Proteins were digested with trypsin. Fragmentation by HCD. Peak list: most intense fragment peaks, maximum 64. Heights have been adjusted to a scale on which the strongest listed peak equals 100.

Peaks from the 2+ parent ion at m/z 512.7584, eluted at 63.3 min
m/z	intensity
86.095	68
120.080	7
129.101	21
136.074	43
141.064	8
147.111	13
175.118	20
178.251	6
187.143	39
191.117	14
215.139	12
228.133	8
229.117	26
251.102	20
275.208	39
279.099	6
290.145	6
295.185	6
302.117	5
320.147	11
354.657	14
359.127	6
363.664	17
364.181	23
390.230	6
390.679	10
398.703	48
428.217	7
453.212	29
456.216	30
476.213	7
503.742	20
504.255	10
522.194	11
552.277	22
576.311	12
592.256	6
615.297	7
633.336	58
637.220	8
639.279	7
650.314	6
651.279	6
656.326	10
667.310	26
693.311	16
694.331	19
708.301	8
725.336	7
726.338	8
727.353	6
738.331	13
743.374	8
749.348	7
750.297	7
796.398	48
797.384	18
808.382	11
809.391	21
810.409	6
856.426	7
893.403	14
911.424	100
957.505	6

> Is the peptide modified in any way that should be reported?
Yes. Modification list: deamidation on N2.

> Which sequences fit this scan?
LN(+0.98)YGWDKK [99%]

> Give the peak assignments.
911.424 (y7), 86.095 (imm. L/I), 633.336 (y5), 796.398 (y6), 398.703 (y6^2), 136.074 (imm. Y), 275.208 (y2), 456.216 (y7^2), 229.117 (b2), 364.181 (a3), 129.101 (y1-H2O), 251.102 (internal-N(+0.98)Y-CO), 893.403 (y7-H2O), 147.111 (y1), 576.311 (y4), 522.194 (internal-N(+0.98)YGW), 390.230 (y3), 279.099 (internal-N(+0.98)Y)

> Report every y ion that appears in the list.
y1, y2, y3, y4, y5, y6 and y7.

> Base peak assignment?
That's y7 at m/z 911.424, in other words the last 7 residues (NYGWDKK), charge 1+.

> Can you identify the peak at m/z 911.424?
m/z 911.424: y7, the last 7 residues (NYGWDKK), charge 1+.

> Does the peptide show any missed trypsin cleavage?
The chain stayed uncut after K7, which makes 1.